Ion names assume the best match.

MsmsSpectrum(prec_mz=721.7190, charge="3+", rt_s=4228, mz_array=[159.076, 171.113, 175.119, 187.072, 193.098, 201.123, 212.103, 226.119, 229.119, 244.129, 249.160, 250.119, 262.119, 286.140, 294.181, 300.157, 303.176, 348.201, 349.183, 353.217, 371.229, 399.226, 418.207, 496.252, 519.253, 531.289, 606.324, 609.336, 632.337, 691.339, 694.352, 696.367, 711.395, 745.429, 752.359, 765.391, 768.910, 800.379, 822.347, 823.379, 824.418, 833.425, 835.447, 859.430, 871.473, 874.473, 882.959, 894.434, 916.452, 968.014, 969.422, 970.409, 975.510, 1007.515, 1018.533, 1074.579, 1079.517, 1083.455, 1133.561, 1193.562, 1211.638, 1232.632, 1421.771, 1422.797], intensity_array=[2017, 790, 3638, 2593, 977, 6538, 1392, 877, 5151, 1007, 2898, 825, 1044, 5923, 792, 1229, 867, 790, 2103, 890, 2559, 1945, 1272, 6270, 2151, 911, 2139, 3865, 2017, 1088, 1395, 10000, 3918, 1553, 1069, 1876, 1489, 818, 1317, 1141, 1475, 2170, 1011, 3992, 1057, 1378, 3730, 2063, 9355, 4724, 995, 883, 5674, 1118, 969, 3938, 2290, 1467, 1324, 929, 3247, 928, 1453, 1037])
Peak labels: 171.11 (int GL), 175.12 (y1), 201.12 (a2), 229.12 (b2), 286.14 (b3), 300.16 (int EGL), 348.20 (int PIH), 371.23 (a4), 399.23 (b4), 418.21 (y4), 519.25 (y5), 606.32 (y11++), 632.34 (y6), 711.40 (y13++), 745.43 (y7), 768.91 (y14++), 824.42 (y15-H2O++), 833.43 (y15++), 874.47 (y8), 882.96 (y16++), 968.01 (y18++), 975.51 (y9), 1074.58 (y10), 1211.64 (y11), 1421.77 (y13)
First choice: VEGLVEDPIHVTEIITAGDR (0.90)
PTMs: none | Monoisotopic mass: 2162.1219 Da | Precursor mass error: +6.1 ppm | Explained intensity: 48% | Cleavages seen: 15 of 19 | Order taken from the database: V1-E2, P8-I9, A17-D19
Probably mixed in: GEMDKFNFNYGYSLFSSR, charge 3, m/z 721.33; its peaks: 187.07 (b2), 349.18 (y3), 496.25 (y4), 609.34 (y5), 696.37 (y6), 822.35 (b7), 859.43 (y7), 916.45 (y8), 969.42 (b8), 1079.52 (y9), 1083.46 (b9), 1193.56 (y10)

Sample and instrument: The sample derives from Maribacter sp. MAR_2009_72. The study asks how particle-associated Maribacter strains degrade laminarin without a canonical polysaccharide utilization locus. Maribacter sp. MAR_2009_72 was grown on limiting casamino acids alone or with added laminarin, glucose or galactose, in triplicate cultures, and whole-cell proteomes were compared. Digestion: trypsin. The fragmentation method was HCD, and the measurements were made on Q Exactive HF.